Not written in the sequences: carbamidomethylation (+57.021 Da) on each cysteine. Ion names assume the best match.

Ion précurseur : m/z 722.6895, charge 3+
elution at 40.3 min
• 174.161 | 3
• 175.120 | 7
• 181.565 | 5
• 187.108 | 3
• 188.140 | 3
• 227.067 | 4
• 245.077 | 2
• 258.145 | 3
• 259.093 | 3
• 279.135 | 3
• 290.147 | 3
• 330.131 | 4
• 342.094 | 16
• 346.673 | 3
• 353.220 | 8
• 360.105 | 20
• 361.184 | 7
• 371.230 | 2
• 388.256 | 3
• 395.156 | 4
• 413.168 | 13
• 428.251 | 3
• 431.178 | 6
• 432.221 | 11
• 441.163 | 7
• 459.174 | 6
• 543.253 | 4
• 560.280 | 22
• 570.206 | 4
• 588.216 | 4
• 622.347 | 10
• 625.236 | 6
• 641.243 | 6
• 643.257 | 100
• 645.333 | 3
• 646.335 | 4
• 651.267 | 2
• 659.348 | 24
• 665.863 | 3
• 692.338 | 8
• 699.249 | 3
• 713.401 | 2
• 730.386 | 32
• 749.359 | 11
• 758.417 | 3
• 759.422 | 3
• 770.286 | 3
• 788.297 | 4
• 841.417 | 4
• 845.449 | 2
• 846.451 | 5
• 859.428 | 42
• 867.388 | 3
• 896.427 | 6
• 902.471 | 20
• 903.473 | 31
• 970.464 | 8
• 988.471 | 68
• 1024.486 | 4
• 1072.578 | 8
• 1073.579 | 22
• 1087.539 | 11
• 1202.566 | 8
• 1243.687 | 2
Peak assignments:
y1: 175.120
y6 2+: 346.673
y3: 361.184
y6: 692.338
y7: 749.359
y14 2+: 841.417
y8: 896.427
y9: 1024.486
Sequence: ATQPSK(+42.01)ETSK(+42.01)QFGPAYEGR (confidence 35%)

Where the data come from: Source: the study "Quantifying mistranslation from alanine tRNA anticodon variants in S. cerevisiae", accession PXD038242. Sample source (organism): Saccharomyces cerevisiae. Sample conditions: material: cells; medium: medium lacking leucine and uracil. The digest was prepared with trypsin. The instrument in this experiment was Orbitrap Eclipse; ions were fragmented by HCD.